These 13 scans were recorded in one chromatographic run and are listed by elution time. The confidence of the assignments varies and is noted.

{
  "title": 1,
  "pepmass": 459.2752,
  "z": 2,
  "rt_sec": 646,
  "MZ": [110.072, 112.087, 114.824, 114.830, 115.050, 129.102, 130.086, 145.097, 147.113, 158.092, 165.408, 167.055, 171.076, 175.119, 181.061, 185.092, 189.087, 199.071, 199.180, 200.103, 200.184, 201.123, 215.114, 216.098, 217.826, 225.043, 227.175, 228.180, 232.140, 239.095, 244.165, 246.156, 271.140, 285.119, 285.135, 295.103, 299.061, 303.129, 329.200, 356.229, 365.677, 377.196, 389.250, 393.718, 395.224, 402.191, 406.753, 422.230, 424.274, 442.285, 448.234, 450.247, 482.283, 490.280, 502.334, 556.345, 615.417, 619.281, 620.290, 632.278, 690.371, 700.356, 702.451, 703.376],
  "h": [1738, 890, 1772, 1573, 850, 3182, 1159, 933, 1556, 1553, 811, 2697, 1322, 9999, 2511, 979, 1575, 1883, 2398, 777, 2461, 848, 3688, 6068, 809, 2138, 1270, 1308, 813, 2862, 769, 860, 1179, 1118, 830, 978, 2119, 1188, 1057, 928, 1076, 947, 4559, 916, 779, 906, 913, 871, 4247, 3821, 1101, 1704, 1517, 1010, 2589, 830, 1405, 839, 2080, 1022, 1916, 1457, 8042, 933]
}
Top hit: SQSLIK(gg)K
Probability correct: 90%
Other candidates: nothing close
Backbone bonds with an ion: 5 of 6
Neutral mass: 916.536 Da
Fragment matches: 129.102 y1-H2O, 130.086 y1-NH3, 147.113 y1, 199.071 b2-NH3, 216.098 b2, 285.119 b3-H2O, 303.129 b3, 389.250 y2, 406.753 y6-H2O^2, 502.334 y3, 556.345 internal SLIK(gg), 615.417 y4, 702.451 y5

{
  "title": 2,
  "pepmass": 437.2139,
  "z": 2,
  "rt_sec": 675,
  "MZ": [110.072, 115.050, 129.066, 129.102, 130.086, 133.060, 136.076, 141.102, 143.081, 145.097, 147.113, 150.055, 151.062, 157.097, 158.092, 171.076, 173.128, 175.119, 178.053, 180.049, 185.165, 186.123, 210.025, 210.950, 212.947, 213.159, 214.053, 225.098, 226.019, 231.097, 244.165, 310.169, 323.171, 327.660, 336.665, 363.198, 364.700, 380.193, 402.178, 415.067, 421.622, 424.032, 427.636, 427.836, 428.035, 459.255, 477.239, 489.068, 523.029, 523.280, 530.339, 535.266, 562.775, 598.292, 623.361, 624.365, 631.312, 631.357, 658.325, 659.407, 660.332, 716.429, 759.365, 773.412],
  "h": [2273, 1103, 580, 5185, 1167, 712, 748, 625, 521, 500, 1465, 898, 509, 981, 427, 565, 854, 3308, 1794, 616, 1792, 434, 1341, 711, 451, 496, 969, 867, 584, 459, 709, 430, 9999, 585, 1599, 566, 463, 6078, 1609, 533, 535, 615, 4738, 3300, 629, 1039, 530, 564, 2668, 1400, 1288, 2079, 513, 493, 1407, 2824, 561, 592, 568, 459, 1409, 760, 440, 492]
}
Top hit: unknown
Neutral mass: 872.413 Da

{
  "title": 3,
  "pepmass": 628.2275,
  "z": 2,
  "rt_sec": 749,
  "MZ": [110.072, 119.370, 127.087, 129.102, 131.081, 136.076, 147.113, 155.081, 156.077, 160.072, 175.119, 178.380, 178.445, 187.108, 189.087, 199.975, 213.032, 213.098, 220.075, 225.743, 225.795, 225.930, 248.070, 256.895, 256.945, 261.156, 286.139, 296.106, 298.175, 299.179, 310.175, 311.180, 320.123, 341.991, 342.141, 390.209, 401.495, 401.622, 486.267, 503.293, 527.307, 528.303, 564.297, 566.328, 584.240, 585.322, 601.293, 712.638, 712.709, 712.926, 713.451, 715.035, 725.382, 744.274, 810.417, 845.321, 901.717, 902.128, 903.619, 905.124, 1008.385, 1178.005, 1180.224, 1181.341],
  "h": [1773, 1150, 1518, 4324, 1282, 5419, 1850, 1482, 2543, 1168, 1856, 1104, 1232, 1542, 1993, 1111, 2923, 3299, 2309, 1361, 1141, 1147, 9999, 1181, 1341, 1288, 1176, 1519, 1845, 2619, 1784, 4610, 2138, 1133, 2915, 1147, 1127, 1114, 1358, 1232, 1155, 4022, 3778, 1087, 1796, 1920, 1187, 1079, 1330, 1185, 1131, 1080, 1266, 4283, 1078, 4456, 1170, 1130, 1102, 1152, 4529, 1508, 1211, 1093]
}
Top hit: none found
Neutral mass: 1254.440 Da

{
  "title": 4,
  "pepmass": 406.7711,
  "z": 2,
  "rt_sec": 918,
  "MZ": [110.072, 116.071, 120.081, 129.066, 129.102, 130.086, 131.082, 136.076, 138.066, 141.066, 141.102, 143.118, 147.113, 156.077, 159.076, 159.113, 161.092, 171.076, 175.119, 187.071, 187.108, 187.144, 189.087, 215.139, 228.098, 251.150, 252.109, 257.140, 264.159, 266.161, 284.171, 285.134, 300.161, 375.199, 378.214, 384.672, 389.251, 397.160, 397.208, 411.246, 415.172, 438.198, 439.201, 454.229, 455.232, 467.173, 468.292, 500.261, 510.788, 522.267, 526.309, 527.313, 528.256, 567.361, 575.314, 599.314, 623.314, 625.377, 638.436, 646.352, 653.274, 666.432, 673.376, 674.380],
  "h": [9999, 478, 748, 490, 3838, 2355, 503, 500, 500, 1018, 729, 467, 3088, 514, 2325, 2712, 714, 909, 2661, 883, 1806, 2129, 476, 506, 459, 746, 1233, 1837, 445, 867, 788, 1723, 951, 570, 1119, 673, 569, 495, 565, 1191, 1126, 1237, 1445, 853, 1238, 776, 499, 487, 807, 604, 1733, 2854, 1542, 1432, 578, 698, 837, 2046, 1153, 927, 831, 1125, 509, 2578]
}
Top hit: TLRPVVK
Probability correct: 50%
Other candidates: nothing close
Neutral mass: 811.528 Da
Fragment matches: 129.102 y1-H2O, 130.086 y1-NH3, 147.113 y1, 187.144 a2, 215.139 b2, 468.292 b4, 567.361 b5, 638.436 a6, 666.432 b6

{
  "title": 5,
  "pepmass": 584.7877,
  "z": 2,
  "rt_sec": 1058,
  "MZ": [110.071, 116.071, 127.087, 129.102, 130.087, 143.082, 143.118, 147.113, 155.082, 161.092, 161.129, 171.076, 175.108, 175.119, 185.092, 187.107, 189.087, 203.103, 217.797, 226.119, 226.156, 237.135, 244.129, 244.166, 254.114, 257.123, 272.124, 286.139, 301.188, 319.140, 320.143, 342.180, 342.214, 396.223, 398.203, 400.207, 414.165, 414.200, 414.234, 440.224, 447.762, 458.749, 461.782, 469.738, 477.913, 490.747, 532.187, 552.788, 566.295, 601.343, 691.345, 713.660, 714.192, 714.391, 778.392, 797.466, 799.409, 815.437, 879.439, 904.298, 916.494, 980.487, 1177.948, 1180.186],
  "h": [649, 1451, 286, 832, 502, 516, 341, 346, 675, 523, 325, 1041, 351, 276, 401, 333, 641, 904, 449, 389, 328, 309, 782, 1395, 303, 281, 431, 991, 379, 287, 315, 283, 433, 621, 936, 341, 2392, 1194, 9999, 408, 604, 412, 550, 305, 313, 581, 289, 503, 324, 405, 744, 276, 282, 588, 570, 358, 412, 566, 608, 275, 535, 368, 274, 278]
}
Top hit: no confident match
Neutral mass: 1167.561 Da

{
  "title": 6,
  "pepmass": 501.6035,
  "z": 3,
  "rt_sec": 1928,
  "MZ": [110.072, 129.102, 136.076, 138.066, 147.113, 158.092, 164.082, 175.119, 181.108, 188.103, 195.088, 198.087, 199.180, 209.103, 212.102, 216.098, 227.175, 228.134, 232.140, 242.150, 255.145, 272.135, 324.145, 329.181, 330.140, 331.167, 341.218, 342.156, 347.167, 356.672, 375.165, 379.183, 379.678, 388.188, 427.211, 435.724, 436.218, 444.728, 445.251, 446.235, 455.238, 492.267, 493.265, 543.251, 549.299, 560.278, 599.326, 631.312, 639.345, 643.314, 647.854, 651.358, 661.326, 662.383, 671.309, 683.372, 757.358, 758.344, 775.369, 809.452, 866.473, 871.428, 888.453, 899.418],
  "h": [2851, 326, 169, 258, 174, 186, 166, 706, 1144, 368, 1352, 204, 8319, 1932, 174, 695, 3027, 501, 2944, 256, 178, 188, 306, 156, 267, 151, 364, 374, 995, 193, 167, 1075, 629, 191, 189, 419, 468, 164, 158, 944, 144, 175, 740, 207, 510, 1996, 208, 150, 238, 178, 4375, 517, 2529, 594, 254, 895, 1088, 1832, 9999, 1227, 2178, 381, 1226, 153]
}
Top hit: HAPNYIRPPNAPR
Probability correct: 80%
Other candidates: nothing close
Neutral mass: 1501.789 Da
Fragment matches: 110.072 imm H, 136.076 imm Y, 158.092 y1-NH3, 175.119 y1, 181.108 a2, 209.103 b2, 255.145 y2-NH3, 375.165 internal PNY, 599.326 y10^2, 639.345 y11-NH3^2, 647.854 y11^2, 651.358 y6, 683.372 y12^2
Likely interfering peptide: LLNTNVDGR (2+), giving 227.175 b2, 232.140 y2, 341.218 b3, 347.167 y3, 446.235 y4, 560.278 y5, 661.326 y6, 775.369 y7, 888.453 y8

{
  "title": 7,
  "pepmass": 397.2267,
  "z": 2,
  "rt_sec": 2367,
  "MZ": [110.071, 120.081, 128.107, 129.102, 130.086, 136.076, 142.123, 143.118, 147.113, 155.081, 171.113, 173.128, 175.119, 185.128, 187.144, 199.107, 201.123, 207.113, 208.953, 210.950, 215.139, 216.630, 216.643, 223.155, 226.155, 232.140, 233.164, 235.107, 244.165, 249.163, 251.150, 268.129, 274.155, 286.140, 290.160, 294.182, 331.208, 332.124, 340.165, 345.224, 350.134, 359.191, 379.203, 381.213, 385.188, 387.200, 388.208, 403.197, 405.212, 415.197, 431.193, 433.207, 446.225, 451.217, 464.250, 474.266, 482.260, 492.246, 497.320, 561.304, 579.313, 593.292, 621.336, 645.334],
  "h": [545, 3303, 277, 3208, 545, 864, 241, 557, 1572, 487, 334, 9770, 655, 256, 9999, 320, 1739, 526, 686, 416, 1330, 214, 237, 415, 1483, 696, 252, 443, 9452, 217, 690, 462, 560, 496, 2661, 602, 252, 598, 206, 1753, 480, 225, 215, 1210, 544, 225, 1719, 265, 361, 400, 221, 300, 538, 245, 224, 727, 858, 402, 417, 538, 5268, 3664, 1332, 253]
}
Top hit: TLPTSFK
Probability correct: 85%
Other candidates: nothing close
Backbone bonds with an ion: 5 of 6
Neutral mass: 792.439 Da
Fragment matches: 120.081 imm F, 129.102 y1-H2O, 130.086 y1-NH3, 147.113 y1, 187.144 a2, 215.139 b2, 268.129 internal PTS-H2O, 286.140 internal PTS, 290.160 y5^2, 294.182 y2, 381.213 y3, 433.207 internal PTSF, 464.250 y4-H2O, 482.260 y4, 561.304 y5-H2O, 579.313 y5

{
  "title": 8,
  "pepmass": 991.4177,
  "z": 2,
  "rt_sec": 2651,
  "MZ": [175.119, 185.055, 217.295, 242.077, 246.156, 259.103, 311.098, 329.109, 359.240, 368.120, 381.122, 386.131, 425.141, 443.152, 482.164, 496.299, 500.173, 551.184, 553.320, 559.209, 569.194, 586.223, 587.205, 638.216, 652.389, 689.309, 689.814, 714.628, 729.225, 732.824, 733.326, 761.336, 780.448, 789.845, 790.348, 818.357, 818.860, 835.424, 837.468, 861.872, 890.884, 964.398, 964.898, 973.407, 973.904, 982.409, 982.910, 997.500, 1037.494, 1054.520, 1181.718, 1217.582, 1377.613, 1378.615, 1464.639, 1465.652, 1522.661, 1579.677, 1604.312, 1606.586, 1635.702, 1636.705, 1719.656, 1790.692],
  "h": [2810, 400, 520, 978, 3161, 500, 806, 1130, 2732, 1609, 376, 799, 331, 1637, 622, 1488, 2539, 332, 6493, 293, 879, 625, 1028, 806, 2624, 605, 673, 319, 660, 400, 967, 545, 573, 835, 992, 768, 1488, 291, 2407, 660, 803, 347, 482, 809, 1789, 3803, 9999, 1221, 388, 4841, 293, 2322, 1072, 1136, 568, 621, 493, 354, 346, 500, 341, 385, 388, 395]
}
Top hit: no confident match
Neutral mass: 1980.821 Da

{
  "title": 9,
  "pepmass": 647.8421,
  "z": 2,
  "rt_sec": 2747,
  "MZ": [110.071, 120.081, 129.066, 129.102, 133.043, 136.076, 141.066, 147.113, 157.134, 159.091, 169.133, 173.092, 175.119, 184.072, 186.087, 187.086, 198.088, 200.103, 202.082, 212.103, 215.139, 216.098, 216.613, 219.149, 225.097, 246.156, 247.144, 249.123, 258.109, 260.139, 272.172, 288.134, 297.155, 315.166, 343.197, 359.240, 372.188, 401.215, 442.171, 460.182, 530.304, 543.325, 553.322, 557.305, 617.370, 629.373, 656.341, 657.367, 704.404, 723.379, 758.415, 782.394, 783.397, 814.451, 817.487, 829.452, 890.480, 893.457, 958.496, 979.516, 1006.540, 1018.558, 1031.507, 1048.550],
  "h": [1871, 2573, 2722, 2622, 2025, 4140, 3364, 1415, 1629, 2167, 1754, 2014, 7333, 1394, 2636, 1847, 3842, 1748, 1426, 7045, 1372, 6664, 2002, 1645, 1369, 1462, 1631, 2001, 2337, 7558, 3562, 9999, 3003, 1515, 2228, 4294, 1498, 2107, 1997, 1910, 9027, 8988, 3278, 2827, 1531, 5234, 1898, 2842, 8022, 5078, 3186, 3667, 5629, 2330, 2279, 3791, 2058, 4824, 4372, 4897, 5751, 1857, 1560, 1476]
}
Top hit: EFNSISSLK(gg)R
Probability correct: 85%
Other candidates: nothing close
Backbone bonds with an ion: 5 of 9
Neutral mass: 1293.670 Da
Fragment matches: 120.081 imm F, 175.119 y1, 249.123 a2, 460.182 b4-H2O, 617.370 y4, 704.404 y5, 817.487 y6, 1018.558 y8

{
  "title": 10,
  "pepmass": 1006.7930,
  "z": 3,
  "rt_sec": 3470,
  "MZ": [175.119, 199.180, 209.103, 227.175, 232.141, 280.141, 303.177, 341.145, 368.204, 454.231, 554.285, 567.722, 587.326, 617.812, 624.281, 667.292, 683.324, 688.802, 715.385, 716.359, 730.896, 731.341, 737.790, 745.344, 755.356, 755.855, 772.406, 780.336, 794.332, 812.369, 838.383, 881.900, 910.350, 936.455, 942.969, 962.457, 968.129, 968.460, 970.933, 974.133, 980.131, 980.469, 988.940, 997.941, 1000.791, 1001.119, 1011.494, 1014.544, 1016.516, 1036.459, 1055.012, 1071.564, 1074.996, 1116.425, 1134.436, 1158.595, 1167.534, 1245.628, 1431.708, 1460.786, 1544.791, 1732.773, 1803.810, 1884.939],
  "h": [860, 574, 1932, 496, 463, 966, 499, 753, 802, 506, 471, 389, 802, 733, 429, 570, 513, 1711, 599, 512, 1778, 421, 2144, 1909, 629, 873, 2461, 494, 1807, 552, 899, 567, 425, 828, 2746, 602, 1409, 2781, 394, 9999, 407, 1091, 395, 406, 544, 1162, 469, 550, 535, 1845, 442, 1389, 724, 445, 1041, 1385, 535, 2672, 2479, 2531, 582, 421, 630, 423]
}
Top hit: none found
Neutral mass: 3017.357 Da

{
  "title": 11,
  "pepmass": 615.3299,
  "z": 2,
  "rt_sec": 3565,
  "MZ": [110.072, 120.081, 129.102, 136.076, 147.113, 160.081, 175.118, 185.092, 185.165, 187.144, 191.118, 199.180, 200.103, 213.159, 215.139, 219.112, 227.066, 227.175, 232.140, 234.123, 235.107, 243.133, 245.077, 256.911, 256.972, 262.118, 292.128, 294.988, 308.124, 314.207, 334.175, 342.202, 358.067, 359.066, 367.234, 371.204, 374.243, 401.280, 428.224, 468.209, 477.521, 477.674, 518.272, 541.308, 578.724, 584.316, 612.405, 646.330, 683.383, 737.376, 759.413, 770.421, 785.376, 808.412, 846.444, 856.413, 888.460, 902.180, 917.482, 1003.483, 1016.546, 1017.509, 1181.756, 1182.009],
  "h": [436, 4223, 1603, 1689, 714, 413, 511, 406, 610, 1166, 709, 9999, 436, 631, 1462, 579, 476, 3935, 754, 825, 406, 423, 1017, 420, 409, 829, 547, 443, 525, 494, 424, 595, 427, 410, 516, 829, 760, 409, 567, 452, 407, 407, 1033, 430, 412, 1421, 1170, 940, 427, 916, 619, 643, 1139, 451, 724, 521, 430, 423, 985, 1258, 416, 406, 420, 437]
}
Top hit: LLDQAWEAVGK
Probability correct: 70%
Other candidates: nothing close
Neutral mass: 1228.645 Da
Fragment matches: 129.102 y1-H2O, 147.113 y1, 199.180 a2, 227.175 b2, 314.207 a3, 342.202 b3, 374.243 y4, 856.413 b7, 888.460 y8, 1003.483 y9

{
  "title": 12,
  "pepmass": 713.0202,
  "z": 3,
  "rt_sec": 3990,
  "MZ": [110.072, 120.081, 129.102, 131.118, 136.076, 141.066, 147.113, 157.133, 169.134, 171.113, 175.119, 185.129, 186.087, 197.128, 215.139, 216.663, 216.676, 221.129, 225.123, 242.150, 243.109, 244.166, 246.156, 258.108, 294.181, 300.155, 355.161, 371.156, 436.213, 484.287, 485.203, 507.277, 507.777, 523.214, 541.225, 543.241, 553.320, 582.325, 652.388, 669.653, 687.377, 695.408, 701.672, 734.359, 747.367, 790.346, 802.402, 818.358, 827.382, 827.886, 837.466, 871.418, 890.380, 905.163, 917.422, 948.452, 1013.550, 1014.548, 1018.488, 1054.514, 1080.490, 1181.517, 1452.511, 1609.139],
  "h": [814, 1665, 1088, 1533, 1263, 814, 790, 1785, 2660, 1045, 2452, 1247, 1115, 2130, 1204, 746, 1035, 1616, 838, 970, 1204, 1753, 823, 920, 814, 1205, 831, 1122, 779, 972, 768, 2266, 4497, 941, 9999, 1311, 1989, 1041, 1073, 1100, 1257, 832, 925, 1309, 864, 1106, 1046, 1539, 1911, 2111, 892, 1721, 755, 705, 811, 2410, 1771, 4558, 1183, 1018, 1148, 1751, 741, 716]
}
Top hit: IADALETK(gg)TYDDGQDVIR
Probability correct: 90%
Other candidates: nothing close
Backbone bonds with an ion: 8 of 17
Neutral mass: 2136.039 Da
Fragment matches: 136.076 imm Y, 157.133 a2, 175.119 y1, 185.129 b2, 300.155 b3, 484.287 y4-H2O, 687.377 y6, 802.402 y7, 827.382 y13^2, 827.886 y13^2 iso1, 917.422 y8, 1080.490 y9

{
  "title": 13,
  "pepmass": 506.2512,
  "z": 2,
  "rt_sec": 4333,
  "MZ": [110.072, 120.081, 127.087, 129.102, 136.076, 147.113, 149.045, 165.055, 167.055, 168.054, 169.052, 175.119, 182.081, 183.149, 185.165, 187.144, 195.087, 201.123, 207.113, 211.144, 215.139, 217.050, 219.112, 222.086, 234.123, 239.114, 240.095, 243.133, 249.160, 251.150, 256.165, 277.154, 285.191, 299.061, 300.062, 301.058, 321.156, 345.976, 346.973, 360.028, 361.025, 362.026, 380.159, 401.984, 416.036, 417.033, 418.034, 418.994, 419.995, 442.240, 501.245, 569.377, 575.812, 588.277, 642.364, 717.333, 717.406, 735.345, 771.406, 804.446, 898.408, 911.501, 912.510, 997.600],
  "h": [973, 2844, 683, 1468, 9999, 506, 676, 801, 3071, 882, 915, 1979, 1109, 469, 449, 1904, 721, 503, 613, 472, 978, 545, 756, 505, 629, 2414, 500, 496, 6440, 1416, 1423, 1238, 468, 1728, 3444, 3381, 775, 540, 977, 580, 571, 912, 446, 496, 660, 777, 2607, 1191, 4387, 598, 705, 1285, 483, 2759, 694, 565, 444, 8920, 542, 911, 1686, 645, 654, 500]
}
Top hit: LYFSYYR
Probability correct: 90%
Other candidates: nothing close
Backbone bonds with an ion: 5 of 6
Neutral mass: 1010.488 Da
Fragment matches: 120.081 imm F, 136.076 imm Y, 175.119 y1, 249.160 a2, 277.154 b2, 321.156 y2-NH3, 501.245 y3, 588.277 y4, 717.333 y5-H2O, 735.345 y5, 898.408 y6

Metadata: Organism: Phaffia rhodozyma. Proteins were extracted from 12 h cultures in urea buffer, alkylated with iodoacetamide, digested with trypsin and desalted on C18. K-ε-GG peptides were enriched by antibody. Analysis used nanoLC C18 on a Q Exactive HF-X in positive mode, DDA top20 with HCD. The sample: strain: CBS 6938; genotype: wild type; material: cells; time: 12 h culture; extract: K-ε-GG ubiquitin remnant peptide enrichment. enzyme=trypsin. The mass spectrometer used was Q Exactive HF-X, with HCD as the fragmentation method.